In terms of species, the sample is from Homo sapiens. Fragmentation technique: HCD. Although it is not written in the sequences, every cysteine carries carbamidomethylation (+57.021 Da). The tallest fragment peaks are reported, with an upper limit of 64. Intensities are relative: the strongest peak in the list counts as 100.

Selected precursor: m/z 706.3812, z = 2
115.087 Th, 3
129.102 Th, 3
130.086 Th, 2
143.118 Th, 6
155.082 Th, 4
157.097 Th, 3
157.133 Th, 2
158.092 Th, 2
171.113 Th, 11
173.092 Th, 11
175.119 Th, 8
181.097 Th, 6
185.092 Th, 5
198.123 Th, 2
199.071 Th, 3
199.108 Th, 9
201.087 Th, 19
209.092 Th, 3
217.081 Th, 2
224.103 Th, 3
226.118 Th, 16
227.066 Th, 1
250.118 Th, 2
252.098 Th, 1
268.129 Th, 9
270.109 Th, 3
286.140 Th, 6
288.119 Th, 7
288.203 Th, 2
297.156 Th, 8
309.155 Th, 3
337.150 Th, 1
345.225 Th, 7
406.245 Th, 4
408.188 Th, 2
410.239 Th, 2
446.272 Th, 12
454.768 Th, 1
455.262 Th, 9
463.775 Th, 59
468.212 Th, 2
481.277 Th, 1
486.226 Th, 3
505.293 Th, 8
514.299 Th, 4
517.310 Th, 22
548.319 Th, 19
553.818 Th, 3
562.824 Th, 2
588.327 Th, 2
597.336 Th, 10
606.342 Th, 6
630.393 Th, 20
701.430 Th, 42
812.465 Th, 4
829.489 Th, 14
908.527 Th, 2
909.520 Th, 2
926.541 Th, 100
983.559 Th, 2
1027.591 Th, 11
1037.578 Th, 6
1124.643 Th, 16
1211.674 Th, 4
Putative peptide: AESPTPQALATGIR
P(correct): 99%
Molecular formula: C60H102N18O21
Bond coverage: 12 of 13
Source protein: Uroporphyrinogen-III synthase (Mgu, P10746)
Protein positions: 243-256
Organism: Homo sapiens
Observed mass: 1410.748 Da
Peak assignments:
143.118,internal-GI-CO
157.097,internal-SP-CO
158.092,y1-NH3
171.113,internal-GI
173.092,a2
175.119,y1
181.097,internal-PT-H2O
185.092,internal-SP
198.123,internal-PQ-CO
199.071,internal-ES-H2O
199.108,internal-PT
201.087,b2
217.081,internal-ES
226.118,internal-PQ
268.129,internal-SPT-H2O
270.109,b3-H2O
286.140,internal-SPT
288.119,b3
288.203,y2
297.156,internal-PQA
345.225,y3
406.245,y8-H2O++
410.239,internal-PQAL
446.272,y4
454.768,y9-H2O++
455.262,y9-NH3++
463.775,y9++
468.212,b5-H2O
481.277,internal-PQALA
505.293,y10-H2O++
514.299,y10++
517.310,y5
553.818,y11-H2O++
562.824,y11++
597.336,y12-H2O++
606.342,y12++
630.393,y6
701.430,y7
812.465,y8-NH3
829.489,y8
908.527,y9-H2O
909.520,y9-NH3
926.541,y9
1027.591,y10
1124.643,y11
1211.674,y12